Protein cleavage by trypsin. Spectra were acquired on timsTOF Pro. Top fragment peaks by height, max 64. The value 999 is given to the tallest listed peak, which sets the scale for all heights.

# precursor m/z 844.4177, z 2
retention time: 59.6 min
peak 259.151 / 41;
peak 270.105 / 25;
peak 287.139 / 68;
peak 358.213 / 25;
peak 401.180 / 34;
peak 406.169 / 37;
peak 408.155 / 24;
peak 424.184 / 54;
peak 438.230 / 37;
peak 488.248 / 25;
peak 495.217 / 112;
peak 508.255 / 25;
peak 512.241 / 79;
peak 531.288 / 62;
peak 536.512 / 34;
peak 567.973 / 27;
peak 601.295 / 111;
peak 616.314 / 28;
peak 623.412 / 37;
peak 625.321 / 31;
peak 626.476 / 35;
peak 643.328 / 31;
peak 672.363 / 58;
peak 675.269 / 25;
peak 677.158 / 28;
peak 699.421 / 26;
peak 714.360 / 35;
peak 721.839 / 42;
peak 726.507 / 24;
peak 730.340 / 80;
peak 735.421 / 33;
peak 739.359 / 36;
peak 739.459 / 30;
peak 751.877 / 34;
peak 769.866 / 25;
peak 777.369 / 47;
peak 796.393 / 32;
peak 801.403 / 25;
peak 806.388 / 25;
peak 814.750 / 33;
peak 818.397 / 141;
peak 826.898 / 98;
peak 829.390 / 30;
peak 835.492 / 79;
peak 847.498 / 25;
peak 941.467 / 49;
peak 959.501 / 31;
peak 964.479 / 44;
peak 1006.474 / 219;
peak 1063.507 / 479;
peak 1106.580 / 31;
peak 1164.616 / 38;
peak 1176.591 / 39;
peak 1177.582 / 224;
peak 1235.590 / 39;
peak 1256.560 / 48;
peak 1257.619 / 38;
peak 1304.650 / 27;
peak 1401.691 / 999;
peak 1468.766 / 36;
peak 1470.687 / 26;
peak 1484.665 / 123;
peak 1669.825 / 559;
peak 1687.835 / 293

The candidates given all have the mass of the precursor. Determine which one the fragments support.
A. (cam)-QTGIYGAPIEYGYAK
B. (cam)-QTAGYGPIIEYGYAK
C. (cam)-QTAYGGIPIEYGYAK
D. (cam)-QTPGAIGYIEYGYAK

Answer: D ((cam)-QTPGAIGYIEYGYAK). b and y ion matches: 8 for A, 7 for B, 7 for C and 13 for D.

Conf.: good, 90%
Peak labels: 270.105 = b2-NH3+; 287.139 = b2+; 424.184 = b4-NH3+; 438.230 = y4+; 495.217 = b5-NH3+; 512.241 = b5+; 601.295 = y5+; 625.321 = b6+; 730.340 = y6+; 751.877 = y14++; 941.467 = b9-NH3+; 1006.474 = y8+; 1063.507 = y9+; 1176.591 = y10+; 1304.650 = y12+; 1401.691 = y13+; 1470.687 = b13+; 1687.835 = parent+